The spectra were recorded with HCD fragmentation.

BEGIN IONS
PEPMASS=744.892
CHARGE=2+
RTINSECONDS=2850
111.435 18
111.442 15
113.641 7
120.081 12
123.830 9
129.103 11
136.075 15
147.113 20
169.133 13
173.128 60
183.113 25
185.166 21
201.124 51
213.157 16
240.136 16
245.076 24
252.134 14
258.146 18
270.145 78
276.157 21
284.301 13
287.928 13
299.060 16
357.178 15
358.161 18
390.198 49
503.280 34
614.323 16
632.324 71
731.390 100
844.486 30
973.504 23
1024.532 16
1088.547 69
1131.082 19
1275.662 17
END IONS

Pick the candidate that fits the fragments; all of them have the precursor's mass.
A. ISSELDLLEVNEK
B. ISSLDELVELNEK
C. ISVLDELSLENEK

B
Matched ions (b and y): 6 for A, 10 for B and 5 for C.

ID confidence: 99%
Ion assignments: [(147.113, "y1"), (276.157, "y2"), (390.198, "y3"), (503.280, "y4"), (632.324, "y5"), (731.390, "y6"), (844.486, "y7"), (973.504, "y8"), (1088.547, "y9"), (201.124, "b2"), (129.103, "y1-H2O"), (258.146, "y2-H2O"), (614.323, "y5-H2O"), (183.113, "b2-H2O"), (270.145, "b3-H2O"), (173.128, "a2"), (245.076, "int(DE)"), (357.178, "int(ELN)"), (358.161, "int(LDE)")]